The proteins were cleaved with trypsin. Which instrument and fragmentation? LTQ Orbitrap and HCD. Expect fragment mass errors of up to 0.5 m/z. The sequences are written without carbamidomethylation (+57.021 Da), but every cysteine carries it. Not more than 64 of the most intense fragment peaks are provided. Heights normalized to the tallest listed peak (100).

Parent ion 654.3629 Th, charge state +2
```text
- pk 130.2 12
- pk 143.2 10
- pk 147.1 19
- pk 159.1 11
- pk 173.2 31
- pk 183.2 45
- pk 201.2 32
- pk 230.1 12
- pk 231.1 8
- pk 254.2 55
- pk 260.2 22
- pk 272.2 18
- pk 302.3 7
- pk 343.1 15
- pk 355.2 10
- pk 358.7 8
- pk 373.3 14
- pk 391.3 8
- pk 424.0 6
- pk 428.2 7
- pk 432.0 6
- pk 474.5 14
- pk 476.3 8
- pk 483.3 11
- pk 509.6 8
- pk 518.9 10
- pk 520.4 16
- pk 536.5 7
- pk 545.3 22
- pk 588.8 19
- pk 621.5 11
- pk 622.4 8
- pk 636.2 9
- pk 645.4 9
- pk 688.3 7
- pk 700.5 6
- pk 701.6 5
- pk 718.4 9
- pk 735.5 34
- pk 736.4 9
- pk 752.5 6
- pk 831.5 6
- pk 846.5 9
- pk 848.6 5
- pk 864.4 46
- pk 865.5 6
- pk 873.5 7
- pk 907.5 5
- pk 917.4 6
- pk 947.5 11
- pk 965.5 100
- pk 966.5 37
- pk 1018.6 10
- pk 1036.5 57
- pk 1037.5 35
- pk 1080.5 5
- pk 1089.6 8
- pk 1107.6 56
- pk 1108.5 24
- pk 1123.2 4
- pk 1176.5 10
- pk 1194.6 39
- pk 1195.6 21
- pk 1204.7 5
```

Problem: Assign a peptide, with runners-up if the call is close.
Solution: EAAAEYTKLLAK, strong

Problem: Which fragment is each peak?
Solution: {"y1-NH3": 130.2, "y1": 147.1, "a2": 173.2, "b2-H2O": 183.2, "b2": 201.2, "b3-H2O": 254.2, "b3": 272.2, "b4": 343.1, "y8-H2O++": 474.5, "y8++": 483.3, "y9++": 518.9, "p-H2O++": 645.4, "b7-H2O": 718.4, "b8-H2O": 846.5, "b8": 864.4, "b8 M+1": 865.5, "y8-H2O": 947.5, "y8": 965.5, "y8 M+1": 966.5, "y9-H2O": 1018.6, "y9": 1036.5, "y9 M+1": 1037.5, "y10-H2O": 1089.6, "y10": 1107.6, "y10 M+1": 1108.5}

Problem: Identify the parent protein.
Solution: 40S ribosomal protein S6 (rps6, Q6DHL6), residues 204 to 215.